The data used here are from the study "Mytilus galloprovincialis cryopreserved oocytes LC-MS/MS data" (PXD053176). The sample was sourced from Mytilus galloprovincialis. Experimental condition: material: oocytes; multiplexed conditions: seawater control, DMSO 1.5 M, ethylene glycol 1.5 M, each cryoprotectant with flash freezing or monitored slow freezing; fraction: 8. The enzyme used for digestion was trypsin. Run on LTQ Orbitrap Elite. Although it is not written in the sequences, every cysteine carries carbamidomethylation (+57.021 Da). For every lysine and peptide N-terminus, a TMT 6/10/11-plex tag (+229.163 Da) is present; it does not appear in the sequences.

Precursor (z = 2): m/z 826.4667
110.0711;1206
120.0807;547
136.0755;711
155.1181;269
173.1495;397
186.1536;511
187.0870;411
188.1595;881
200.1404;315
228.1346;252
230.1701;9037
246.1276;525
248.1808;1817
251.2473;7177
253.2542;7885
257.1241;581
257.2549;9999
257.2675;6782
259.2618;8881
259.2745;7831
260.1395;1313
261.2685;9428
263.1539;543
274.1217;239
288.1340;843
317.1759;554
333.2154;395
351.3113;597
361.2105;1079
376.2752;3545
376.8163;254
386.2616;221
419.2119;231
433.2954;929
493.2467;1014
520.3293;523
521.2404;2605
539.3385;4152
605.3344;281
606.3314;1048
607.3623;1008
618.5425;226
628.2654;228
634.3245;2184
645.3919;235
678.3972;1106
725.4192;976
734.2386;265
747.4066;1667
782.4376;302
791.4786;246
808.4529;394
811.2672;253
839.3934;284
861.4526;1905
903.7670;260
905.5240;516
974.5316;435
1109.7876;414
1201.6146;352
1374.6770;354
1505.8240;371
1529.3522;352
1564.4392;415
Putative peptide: MCLLNIASSGK
Probability correct: 99%
PTMs: only the fixed ones
Monoisotopic mass: 1650.9203 Da
Precursor error: -0.9 ppm
Share of listed intensity explained: 27%
Cleavages seen: 10 of 10
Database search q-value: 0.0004
Protein: Alpha-1,4 glucan phosphorylase (MGAL_10B047227, A0A8B6CW94)
Protein's organism: Mytilus galloprovincialis
Neutral mass: 1650.919 Da
Order taken from the database: none
Peak annotations: tag ion at 230.1701 | a1 at 333.2154 | b1 at 361.2105 | y1 at 376.2752 | y2 at 433.2954 | a2 at 493.2467 | y3 at 520.3293 | b2 at 521.2404 | a3 at 606.3314 | y4 at 607.3623 | b3 at 634.3245 | y5 at 678.3972 | b4 at 747.4066 | y6 at 791.4786 | b5 at 861.4526 | y7 at 905.5240 | b6 at 974.5316 | b9-H2O at 1201.6146